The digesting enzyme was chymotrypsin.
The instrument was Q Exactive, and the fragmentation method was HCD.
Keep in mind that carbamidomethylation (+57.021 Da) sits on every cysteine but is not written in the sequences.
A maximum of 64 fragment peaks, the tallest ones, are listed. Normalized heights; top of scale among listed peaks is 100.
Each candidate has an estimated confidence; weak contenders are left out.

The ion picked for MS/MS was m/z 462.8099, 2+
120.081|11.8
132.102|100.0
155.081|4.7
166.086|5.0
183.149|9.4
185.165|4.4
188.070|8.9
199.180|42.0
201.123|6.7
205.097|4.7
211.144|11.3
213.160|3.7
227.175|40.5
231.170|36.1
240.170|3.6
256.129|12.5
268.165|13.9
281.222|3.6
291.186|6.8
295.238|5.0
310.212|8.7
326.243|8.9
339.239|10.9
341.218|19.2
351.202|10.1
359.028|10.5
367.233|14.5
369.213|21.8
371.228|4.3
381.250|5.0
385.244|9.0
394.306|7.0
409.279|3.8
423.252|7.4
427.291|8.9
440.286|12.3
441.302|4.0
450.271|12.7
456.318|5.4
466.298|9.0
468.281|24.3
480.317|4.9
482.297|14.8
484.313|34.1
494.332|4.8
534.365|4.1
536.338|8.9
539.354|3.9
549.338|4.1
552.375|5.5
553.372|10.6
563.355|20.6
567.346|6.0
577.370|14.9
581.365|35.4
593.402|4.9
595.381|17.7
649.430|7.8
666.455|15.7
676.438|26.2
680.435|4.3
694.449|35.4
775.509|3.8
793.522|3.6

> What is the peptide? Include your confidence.
LLVTGPLVL
How sure: 99%
Could also be: none

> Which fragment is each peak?
132.102 y1+, 155.081 int. GP, 183.149 int. PL-CO, 199.180 a2+, 201.123 int. VT, 211.144 int. PL, 213.160 y2-H2O+, 227.175 b2+, 231.170 y2+, 256.129 int. TGP, 268.165 int. GPL, 310.212 int. PLV, 326.243 b3+, 367.233 int. GPLV, 369.213 int. TGPL, 371.228 int. LVTG, 409.279 b4-H2O+, 427.291 b4+, 441.302 y4+, 456.318 a5+, 466.298 b5-H2O+, 484.313 b5+, 553.372 a6+, 563.355 b6-H2O+, 581.365 b6+, 666.455 a7+, 676.438 b7-H2O+, 680.435 y7-H2O+, 694.449 b7+, 775.509 b8-H2O+, 793.522 b8+